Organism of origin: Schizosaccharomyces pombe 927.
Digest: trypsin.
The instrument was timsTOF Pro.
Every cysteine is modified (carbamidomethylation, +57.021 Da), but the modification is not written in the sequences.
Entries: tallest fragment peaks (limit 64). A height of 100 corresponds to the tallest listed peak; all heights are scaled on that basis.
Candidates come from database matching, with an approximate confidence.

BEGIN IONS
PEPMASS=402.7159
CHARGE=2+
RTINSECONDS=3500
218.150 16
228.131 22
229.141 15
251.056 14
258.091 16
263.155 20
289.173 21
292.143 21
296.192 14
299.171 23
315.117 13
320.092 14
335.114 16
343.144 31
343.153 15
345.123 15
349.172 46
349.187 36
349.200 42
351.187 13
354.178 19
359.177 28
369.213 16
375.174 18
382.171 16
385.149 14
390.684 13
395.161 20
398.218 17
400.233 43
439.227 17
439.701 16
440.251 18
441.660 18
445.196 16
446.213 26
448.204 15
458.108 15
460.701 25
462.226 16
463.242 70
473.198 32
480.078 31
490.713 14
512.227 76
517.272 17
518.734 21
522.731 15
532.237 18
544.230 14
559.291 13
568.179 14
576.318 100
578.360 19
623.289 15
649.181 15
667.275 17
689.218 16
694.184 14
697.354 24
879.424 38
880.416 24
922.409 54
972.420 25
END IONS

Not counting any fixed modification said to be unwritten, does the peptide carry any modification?
None.

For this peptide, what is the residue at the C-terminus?
Lysine (K)

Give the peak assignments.
y2+ +AK 218.150
y3+ +M 349.187
y4+ +N 463.242
y5+ +L 576.318
y4-NH3+ 446.213
y5-NH3+ 559.291
b4-NH3+ 439.227

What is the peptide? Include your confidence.
DLLNMAK, 0.98